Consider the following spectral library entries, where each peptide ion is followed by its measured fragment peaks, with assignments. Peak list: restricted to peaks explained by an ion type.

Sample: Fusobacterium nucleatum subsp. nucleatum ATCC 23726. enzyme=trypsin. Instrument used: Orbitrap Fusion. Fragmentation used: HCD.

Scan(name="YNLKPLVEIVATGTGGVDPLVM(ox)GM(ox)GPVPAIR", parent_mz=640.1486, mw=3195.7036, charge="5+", masses=np.array([159.076,175.119,183.149,185.091,205.064,211.144,213.087,213.159,215.102,216.099,228.650,242.185,247.112,278.114,288.203,310.213,326.173,329.149,359.241,391.200,425.243,439.262,456.295,479.277,535.816,555.367,585.345,651.405,652.415,685.371,691.401,709.438,711.420,729.434,742.886,798.937,828.490,849.491,905.487,913.493,957.548,996.532,1060.537,1070.630,1159.602,1169.692,1240.730]), heights=np.array([3,11,11,6,5,16,8,4,4,4,13,4,4,17,4,8,13,5,4,5,6,14,100,15,13,3,5,4,25,26,4,41,5,8,4,3,12,19,5,19,47,17,17,26,7,9,6]), label=["internal TG","y1","internal PL-CO","internal DP-CO","internal M(ox)G","internal PL","internal DP","internal LV","internal VD","internal GTG","y4 2+","internal LK","internal VM(ox)","b2","y2","internal PLV","internal DPL","internal GGVD","y3","b3","internal VDPL","y4-NH3","y4","b8 2+","b9 2+","y5","b10 2+","internal PLVEIV","y6","y13 2+","b13-NH3 2+","y7","b6-H2O","b6","y14 2+","b16-NH3 2+","b7","y9-CH4SO","b18-H2O 2+","y9","b8","y10-CH4SO","y10","b9","y11","b10","b11"])
How sure: confident

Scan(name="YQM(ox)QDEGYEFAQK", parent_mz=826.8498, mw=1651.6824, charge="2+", masses=np.array([136.077,147.115,200.106,257.164,258.149,275.108,275.174,276.106,292.133,346.214,439.173,493.284,622.329,842.410,971.455,1086.502,1197.527,1214.520,1297.578]), heights=np.array([100,20,7,15,23,15,12,12,44,24,14,31,19,25,21,21,13,10,18]), label=["imm(Y)","y1","internal AQ","y2-H2O","y2-NH3","b2-NH3","y2","internal QM(ox)","b2","y3","b3","y4","y5","y7","y8","y9","y10-NH3","y10","y11-CH4SO"])
How sure: confident

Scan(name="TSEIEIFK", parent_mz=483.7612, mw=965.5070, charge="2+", masses=np.array([101.108,102.055,120.081,129.102,130.086,147.113,161.093,171.077,189.088,199.072,215.140,217.083,225.125,233.166,243.135,261.160,276.172,294.183,300.121,312.158,318.132,325.200,330.169,354.168,356.220,372.179,390.207,403.222,407.268,413.207,431.217,459.212,503.291,518.300,519.287,536.312,542.251,649.397,760.428,778.438,847.459,865.471]), heights=np.array([2,21,16,28,16,39,99,30,60,8,24,23,16,6,55,5,13,100,23,5,8,2,15,18,16,48,5,1,42,3,7,33,3,13,6,40,3,49,13,40,5,29]), label=["imm(K)","imm(E)","imm(F)","y1-H2O","y1-NH3","y1","a2","b2-H2O","b2","internal SE-H2O","internal EI-CO","internal SE","internal EI-H2O","internal IF-CO","internal EI","internal IF","y2-H2O","y2","b3-H2O","internal SEI-H2O","b3","y5 2+","internal SEI","internal EIE-H2O","internal IEI","internal EIE","internal EIF","a4","y3","b4-H2O","b4","internal SEIE","internal IEIF","y4-H2O","y4-NH3","y4","b5-H2O","y5","y6-H2O","y6","y7-H2O","y7"])
How sure: confident